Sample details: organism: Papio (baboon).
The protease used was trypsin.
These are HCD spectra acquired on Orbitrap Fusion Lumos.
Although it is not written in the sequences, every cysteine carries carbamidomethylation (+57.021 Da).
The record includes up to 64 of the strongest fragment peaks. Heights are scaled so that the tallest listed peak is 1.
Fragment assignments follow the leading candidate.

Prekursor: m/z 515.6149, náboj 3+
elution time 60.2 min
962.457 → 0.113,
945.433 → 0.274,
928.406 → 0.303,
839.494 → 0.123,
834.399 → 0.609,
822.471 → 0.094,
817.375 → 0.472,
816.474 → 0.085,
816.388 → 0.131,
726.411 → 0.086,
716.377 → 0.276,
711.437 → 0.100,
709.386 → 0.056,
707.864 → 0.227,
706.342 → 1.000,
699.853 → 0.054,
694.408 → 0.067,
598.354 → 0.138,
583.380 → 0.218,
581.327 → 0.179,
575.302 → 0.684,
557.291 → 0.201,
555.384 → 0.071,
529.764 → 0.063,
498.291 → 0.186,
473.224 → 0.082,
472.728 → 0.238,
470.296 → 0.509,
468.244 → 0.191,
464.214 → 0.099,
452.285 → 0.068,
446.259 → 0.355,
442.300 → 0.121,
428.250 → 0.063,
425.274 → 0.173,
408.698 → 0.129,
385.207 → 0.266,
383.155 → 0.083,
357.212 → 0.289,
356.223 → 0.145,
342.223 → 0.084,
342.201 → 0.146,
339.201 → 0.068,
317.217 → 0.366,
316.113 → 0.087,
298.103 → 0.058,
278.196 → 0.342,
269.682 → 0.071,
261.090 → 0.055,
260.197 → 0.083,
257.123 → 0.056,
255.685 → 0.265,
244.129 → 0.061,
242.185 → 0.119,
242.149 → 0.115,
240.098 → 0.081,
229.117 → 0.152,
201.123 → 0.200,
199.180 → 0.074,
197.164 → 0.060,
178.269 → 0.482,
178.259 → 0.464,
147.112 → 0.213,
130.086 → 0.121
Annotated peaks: 147.112 (y1) | 260.197 (y2) | 317.217 (y3) | 446.259 (y4) | 575.302 (y5) | 706.342 (y6) | 834.399 (y7) | 962.457 (y8) | 716.377 (y12 2+) | 242.185 (b2) | 357.212 (b3) | 470.296 (b4) | 583.380 (b5) | 711.437 (b6) | 356.223 (b6 2+) | 839.494 (b7) | 130.086 (y1-NH3) | 428.250 (y4-H2O) | 557.291 (y5-H2O) | 816.388 (y7-H2O) | 817.375 (y7-NH3) | 408.698 (y7-H2O 2+) | 945.433 (y8-NH3) | 472.728 (y8-H2O 2+) | 473.224 (y8-NH3 2+) | 529.764 (y9-NH3 2+) | 707.864 (y12-NH3 2+) | 339.201 (b3-H2O) | 452.285 (b4-H2O) | 694.408 (b6-NH3) | 822.471 (b7-NH3) | 442.300 (a4) | 555.384 (a5) | 201.123 (internal DL-CO) | 229.117 (internal DL) | 242.149 (internal LQ) | 244.129 (internal KD) | 257.123 (internal QQ) | 261.090 (internal ME) | 298.103 (internal EEG-H2O) | 316.113 (internal EEG) | 342.201 (internal DLL)
Best match: IKDLLQQMEEGLK [near certain, 99%]
Chemical formula: C67H117N17O22S | Bond coverage: 12 of 12 | Protein match: LanC-like protein 2 (LANCL2, A0A096NW13) | Protein positions: 81-93